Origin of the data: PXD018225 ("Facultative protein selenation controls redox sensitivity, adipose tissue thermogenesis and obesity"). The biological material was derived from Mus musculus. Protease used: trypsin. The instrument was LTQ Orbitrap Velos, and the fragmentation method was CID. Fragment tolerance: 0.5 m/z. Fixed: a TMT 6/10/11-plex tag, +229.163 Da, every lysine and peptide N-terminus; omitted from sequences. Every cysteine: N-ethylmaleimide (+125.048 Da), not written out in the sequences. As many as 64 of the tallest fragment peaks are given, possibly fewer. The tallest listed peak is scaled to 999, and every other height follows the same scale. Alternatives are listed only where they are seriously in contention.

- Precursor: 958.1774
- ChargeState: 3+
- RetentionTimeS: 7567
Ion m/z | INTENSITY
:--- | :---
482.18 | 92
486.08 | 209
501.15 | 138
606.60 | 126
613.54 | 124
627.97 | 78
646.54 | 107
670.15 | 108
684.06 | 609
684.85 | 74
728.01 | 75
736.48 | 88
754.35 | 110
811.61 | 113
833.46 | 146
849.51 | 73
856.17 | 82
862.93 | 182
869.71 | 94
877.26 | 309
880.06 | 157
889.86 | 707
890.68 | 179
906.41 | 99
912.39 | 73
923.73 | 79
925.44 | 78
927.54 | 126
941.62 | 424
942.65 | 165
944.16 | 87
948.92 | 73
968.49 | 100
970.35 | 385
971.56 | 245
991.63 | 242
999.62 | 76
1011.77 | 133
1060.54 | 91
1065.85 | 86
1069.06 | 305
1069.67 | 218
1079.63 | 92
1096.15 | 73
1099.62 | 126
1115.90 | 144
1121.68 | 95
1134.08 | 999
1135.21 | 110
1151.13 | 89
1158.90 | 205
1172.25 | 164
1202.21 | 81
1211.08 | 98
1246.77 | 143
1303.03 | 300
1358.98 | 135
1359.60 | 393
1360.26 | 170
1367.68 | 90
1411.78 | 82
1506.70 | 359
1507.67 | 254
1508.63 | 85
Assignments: 736.48 = y7, 991.63 = y10, 1506.70 = y15, 754.35 = y15++, 833.46 = b6, 486.08 = b7++, 684.06 = b10++, 811.61 = b13++, 877.26 = b14++, 941.62 = b15++, 1069.06 = b18++, 1211.08 = b21++, 1303.03 = b23++, 1359.60 = b24++, 970.35 = b16++ or b7, 1507.67 = y15 iso1
Possible sequences:
1. SAQFGLHPWLPSAMEGPTPVSALLH (confidence 90%)
Calculated monoisotopic mass: 2871.4945 Da